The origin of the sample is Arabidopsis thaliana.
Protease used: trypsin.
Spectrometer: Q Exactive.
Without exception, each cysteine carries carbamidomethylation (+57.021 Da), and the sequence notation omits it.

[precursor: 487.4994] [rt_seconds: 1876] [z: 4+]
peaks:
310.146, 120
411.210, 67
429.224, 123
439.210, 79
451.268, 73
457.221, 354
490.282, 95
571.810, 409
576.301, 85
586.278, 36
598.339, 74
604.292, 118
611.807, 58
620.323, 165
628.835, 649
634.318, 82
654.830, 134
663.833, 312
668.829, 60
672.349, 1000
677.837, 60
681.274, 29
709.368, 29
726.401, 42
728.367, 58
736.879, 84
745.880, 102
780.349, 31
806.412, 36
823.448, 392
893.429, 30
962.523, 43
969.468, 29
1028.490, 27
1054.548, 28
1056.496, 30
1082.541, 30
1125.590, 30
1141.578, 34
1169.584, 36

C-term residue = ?
R = arginine.

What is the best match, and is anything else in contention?
1) HTAFFSNYRPQFYLR (99%)

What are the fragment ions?
451.268,y3
598.339,y4
726.401,y5
823.448,y6
490.282,y7^2+
571.810,y8^2+
628.835,y9^2+
672.349,y10^2+
745.880,y11^2+
310.146,b3
457.221,b4
604.292,b5
709.368,y5-NH3
806.412,y6-NH3
962.523,y7-NH3
1125.590,y8-NH3
620.323,y9-NH3^2+
663.833,y10-NH3^2+
736.879,y11-H2O^2+
439.210,b4-H2O
586.278,b5-H2O
429.224,a4

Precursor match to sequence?
By calculation the m/z is 487.4970, which means an error of +5.0 ppm.